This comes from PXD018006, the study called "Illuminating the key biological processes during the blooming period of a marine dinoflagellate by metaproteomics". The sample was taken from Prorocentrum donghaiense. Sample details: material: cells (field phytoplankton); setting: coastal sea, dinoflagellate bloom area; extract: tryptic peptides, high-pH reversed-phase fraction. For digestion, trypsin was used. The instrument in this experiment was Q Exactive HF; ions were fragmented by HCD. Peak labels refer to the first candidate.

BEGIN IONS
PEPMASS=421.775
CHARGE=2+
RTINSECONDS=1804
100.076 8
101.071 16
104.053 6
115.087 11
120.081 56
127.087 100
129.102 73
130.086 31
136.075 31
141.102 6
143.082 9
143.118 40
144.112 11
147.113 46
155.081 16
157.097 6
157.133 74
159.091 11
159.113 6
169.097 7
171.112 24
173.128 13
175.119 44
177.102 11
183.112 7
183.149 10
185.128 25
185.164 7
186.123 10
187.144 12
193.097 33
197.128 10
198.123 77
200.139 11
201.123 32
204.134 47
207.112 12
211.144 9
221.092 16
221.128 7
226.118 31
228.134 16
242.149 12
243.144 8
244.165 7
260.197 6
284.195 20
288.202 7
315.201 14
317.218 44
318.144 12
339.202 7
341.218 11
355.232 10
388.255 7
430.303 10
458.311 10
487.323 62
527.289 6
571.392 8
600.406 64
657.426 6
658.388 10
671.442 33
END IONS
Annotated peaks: y1 = 147.113; y2 = 204.134; y3 = 317.218; y4 = 430.303; y5 = 487.323; y5(2+) = 244.165; y6 = 600.406; y7 = 671.442; b2 = 243.144; y1-H2O = 129.102; y1-NH3 = 130.086; y2-H2O = 186.123; b2-NH3 = 226.118; b3-NH3 = 339.202; b4-H2O(2+) = 198.123; a1 = 144.112; int ALG = 242.149; int LGI = 284.195; int GILG = 341.218; int ALGI = 355.232
ID: [Carbamyl]-KALGILGK
Estimated confidence: leaning, 75%
Not ruled out: K[Carbamyl]ALGILGK [doubtful, 15%]
Measured neutral mass: 841.535 Da